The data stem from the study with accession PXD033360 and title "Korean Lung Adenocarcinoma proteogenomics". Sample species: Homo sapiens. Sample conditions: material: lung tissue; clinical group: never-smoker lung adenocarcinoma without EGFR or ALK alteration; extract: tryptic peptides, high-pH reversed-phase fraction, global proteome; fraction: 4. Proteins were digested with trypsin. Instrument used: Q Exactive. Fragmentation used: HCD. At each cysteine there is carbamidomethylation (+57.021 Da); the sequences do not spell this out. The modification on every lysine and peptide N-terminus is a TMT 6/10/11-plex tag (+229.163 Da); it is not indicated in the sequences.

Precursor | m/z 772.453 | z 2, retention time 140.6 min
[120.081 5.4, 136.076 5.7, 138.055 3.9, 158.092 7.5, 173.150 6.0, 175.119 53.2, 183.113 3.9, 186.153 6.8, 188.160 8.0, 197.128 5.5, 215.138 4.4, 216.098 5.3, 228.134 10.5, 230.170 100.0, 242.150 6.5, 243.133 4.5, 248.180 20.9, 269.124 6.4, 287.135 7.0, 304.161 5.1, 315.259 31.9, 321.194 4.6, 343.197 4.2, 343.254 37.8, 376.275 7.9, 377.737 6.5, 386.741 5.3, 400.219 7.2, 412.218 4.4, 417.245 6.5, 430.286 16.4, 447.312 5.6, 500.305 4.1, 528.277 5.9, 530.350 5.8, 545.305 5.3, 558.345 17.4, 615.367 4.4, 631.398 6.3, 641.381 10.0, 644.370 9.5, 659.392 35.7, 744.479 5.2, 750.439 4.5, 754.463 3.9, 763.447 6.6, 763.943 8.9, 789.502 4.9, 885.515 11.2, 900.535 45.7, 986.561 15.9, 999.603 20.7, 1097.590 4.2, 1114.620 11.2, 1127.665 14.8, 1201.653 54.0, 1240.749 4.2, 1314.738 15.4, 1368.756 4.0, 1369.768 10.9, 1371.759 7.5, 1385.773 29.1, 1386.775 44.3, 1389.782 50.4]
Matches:
- LSQTLQVQLER (near certain, 99%)
Calculated monoisotopic mass: 1542.8932 Da | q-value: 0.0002 | Organism: Homo sapiens | Order not shown by the fragments: L5-Q6
Identified fragments:
175.119  y1
304.161  y2
417.245  y3
545.305  y4
644.370  y5
885.515  y7
986.561  y8
1114.620  y9
1201.653  y10
343.254  b1
430.286  b2
558.345  b3
659.392  b4
900.535  b6
999.603  b7
1127.665  b8
1240.749  b9
158.092  y1-NH3
287.135  y2-NH3
400.219  y3-NH3
528.277  y4-NH3
1097.590  y9-NH3
641.381  b4-H2O
754.463  b5-H2O
315.259  a1
530.350  a3
631.398  a4
763.447  precursor-H2O 2+
763.943  precursor-NH3 2+
197.128  int(TL-H2O)
215.138  int(TL)
216.098  int(SQ)
228.134  int(QV)
242.150  int(LQ)
243.133  int(LE)
343.197  int(QTL)
230.170  cleaved tag